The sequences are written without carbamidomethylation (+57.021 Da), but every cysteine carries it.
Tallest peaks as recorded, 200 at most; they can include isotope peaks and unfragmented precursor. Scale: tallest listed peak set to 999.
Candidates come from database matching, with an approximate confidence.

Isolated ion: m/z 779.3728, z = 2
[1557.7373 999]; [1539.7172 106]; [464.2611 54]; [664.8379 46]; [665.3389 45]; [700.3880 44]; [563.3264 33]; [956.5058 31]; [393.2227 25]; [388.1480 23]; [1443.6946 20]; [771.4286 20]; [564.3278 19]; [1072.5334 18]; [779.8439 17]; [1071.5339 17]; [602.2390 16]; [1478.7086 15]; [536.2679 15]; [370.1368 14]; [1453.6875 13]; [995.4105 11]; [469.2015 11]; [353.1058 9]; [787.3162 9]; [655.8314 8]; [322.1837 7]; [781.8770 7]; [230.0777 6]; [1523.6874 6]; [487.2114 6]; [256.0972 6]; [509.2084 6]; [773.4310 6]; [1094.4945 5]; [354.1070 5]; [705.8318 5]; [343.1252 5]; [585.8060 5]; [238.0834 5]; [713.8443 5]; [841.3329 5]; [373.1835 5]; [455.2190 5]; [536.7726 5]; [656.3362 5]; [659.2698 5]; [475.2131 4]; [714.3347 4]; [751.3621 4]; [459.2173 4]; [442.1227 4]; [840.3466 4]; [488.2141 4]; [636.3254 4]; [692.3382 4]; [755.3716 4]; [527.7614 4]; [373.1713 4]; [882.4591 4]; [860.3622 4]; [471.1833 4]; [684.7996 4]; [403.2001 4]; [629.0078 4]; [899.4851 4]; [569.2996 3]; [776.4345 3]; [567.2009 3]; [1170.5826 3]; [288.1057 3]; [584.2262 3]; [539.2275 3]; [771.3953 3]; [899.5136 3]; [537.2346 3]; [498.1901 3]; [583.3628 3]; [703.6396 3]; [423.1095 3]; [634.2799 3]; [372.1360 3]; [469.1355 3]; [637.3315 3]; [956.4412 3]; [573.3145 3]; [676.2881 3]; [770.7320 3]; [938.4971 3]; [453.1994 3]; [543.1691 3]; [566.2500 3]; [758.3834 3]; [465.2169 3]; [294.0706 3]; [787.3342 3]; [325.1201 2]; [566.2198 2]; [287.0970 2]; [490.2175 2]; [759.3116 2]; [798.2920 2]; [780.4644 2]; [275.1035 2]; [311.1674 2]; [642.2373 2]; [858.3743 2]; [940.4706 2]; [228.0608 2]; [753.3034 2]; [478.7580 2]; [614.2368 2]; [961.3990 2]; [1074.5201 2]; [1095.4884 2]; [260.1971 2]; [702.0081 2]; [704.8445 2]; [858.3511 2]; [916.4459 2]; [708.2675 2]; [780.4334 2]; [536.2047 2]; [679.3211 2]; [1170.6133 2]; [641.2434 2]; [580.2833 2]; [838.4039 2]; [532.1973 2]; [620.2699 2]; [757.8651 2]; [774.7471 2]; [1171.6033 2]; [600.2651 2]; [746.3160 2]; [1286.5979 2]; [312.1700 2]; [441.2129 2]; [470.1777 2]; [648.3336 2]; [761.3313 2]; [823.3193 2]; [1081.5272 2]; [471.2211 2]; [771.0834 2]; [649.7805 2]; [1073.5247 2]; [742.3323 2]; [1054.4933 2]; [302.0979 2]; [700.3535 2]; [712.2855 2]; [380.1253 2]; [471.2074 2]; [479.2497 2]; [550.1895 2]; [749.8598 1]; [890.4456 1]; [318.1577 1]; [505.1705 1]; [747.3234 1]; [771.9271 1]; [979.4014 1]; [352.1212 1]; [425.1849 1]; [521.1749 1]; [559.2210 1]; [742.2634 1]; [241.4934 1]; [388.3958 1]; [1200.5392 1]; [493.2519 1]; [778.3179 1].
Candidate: NDGTVDGQAHVAAFR
Confidence: 99%
Precursor mass error: -1.4 ppm
Share of listed intensity explained: 77%
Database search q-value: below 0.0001
From protein: Intermembrane lipid transfer protein VPS13 (VPS13, Q07878)
Residues: 1443-1457
Protein's organism: Saccharomyces cerevisiae
Order not shown by the fragments: F14-R15
Matched peaks: 322.1837 [y2]; 393.2227 [y3]; 464.2611 [y4]; 563.3264 [y5]; 700.3880 [y6]; 771.4286 [y7]; 899.4851 [y8]; 956.5058 [y9]; 478.7580 [y9(2+)]; 1071.5339 [y10]; 536.2679 [y10(2+)]; 1170.6133 [y11]; 585.8060 [y11(2+)]; 636.3254 [y12(2+)]; 664.8379 [y13(2+)]; 1443.6946 [y14]; 230.0777 [b2]; 287.0970 [b3]; 388.1480 [b4]; 487.2114 [b5]; 602.2390 [b6]; 659.2698 [b7]; 787.3162 [b8]; 858.3511 [b9]; 995.4105 [b10]; 1094.4945 [b11]; 882.4591 [y8-NH3]; 1054.4933 [y10-NH3]; 527.7614 [y10-NH3(2+)]; 655.8314 [y13-H2O(2+)]; 713.8443 [y14-NH3(2+)]; 370.1368 [b4-H2O]; 469.2015 [b5-H2O]; 584.2262 [b6-H2O]; 641.2434 [b7-H2O]; 642.2373 [b7-NH3]; 840.3466 [b9-H2O]; 841.3329 [b9-NH3]; 539.2275 [b11-NH3(2+)]; 459.2173 [a5]; 1557.7373 [precursor]; 373.1713 [internal-DGTV]; 488.2141 [b5 13C]; 536.7726 [y10(2+) 13C]; 564.3278 [y5 13C]; 656.3362 [y13-H2O(2+) 13C]; 665.3389 [y13(2+) 13C]; 1072.5334 [y10 13C]; 1095.4884 [b11 13C]

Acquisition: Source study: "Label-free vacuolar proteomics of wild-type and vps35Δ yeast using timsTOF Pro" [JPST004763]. The material is from Saccharomyces cerevisiae. Vacuoles were isolated from wild-type and vps35 deletion Saccharomyces cerevisiae grown to stationary phase and analysed by label-free proteomics. The aim was to identify retromer cargoes that accumulate in vacuoles when the retromer subunit Vps35 is missing. Protease: trypsin. Instrument for these spectra: timsTOF Pro.